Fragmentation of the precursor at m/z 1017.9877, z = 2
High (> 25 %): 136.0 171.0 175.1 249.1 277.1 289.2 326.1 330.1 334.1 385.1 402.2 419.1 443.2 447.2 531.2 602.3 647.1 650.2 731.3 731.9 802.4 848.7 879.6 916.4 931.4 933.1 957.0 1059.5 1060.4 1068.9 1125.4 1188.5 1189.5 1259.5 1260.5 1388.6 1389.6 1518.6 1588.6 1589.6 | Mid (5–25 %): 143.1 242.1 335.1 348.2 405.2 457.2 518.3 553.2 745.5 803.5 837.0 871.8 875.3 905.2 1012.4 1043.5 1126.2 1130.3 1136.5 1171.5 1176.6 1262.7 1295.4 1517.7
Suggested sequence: AVYIAEEAEQEAEAEINR
Reliability: secure
Close rivals: none found
Molecular formula: C86H135N23O34
Matched intensity: 57%
Bond coverage: 16 of 17
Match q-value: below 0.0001
Protein's organism: Trichodesmium erythraeum
Neutral mass: 2033.961 Da
Order not fixed by the main ion series: A1-V2
Marked peaks: 1259.5 = y11, 136.0 = imm(Y), 334.1 = b3, 802.4 = y7, 602.3 = y5, 1059.5 = y9, 1588.6 = y14, 402.2 = y3, 931.4 = y8, 289.2 = y2, 531.2 = y4, 1589.6 = y14 13C, 933.1 = y16^2+, 1188.5 = y10, 1260.5 = y11 13C, 1389.6 = y12 13C, 1388.6 = y12, 1189.5 = y10 13C, 175.1 = y1, 1060.4 = y9 13C, 447.2 = b4, 731.3 = y6, 171.0 = b2, 1517.7 = y13, 803.5 = y7 13C, 143.1 = a2, 518.3 = b5, 1171.5 = y10-NH3

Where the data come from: The sample is from Trichodesmium erythraeum IMS101. Protease used: trypsin. The peptides were measured on Orbitrap Fusion. The fragment scans are low resolution (about ±0.5 m/z).